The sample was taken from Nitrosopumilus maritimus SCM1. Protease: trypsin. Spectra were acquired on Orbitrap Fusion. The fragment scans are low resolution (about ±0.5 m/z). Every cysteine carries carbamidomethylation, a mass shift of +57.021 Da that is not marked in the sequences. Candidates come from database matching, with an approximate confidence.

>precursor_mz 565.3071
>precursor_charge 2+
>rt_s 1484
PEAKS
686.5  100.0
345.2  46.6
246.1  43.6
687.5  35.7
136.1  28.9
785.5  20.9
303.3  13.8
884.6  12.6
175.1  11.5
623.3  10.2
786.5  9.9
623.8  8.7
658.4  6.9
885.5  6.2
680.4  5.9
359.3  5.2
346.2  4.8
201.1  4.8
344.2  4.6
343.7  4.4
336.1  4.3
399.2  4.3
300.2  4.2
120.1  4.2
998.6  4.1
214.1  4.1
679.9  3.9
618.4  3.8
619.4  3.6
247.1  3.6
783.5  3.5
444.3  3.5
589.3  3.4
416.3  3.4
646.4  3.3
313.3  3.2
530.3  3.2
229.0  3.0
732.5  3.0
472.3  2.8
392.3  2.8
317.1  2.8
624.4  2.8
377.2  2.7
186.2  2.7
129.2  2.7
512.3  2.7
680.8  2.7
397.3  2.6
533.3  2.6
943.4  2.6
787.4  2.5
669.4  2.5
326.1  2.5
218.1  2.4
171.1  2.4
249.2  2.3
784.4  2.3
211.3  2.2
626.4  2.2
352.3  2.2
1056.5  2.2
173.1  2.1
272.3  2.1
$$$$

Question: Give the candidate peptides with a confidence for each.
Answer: MNVVPLVSDR (high, 99%)

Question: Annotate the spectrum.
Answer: 175.1 [y1], 218.1 [a2], 229.0 [b2-NH3], 246.1 [b2], 343.7 [y6 2+], 345.2 [b3], 359.3 [y3-H2O], 377.2 [y3], 416.3 [a4], 444.3 [b4], 589.3 [y5], 626.4 [a6], 669.4 [y6-NH3], 686.5 [y6], 687.5 [y6 13C], 785.5 [y7], 786.5 [y7 13C], 884.6 [y8], 885.5 [y8 13C], 998.6 [y9]

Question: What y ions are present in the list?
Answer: y1, y3, y5, y6, y7, y8 and y9.

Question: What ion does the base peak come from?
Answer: m/z 686.5 = y6; the last 6 residues (PLVSDR), charge 1+.